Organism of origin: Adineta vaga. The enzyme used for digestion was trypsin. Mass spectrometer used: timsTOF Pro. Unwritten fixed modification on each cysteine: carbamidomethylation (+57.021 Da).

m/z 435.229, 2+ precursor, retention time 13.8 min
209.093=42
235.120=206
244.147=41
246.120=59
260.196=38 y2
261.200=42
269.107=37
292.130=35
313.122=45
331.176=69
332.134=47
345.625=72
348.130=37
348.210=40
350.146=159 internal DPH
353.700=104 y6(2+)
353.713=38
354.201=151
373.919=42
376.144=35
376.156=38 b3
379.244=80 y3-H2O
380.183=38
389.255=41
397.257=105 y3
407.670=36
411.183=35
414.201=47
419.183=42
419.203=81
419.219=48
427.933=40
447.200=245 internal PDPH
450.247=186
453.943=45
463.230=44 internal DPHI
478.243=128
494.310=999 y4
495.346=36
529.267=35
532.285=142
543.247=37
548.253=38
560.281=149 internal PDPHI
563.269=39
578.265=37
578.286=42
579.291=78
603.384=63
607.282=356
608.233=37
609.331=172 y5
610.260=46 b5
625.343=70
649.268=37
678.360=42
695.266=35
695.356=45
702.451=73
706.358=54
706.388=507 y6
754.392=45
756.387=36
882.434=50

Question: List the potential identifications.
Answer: YPDPHIK (confidence 0.95)

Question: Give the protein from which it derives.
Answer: RNA-binding S4 domain-containing protein (IZO911_LOCUS29237, A0A814XAB9, Adineta steineri), residues 150 to 156 (not unique: other genes encoding it, 3).